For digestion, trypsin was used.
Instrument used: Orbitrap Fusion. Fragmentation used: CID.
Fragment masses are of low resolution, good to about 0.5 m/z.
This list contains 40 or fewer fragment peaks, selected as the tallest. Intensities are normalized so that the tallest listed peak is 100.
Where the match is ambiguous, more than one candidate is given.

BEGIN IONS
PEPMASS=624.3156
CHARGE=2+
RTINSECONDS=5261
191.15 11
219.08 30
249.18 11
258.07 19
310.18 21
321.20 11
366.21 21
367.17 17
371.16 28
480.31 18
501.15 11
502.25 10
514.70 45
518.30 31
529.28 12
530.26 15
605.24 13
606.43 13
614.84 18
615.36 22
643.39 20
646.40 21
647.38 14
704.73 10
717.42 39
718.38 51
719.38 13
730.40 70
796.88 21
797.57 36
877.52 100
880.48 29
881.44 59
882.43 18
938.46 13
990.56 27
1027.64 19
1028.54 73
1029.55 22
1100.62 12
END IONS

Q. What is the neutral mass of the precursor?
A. Multiplying (m/z − 1.00728) by 2 gives a neutral mass of 1246.617 Da.

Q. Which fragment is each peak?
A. [(258.07, "b3"), (310.18, "y2"), (371.16, "b4"), (480.31, "y4"), (518.30, "b5"), (605.24, "b6"), (615.36, "precursor-H2O(2+)"), (643.39, "y5"), (730.40, "y6"), (877.52, "y7"), (938.46, "b9"), (990.56, "y8")]

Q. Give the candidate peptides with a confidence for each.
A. AGELFSYGIYK, 0.99

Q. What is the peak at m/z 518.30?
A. m/z 518.30 is identified as b5, representing the first 5 residues (AGELF), charge 1+.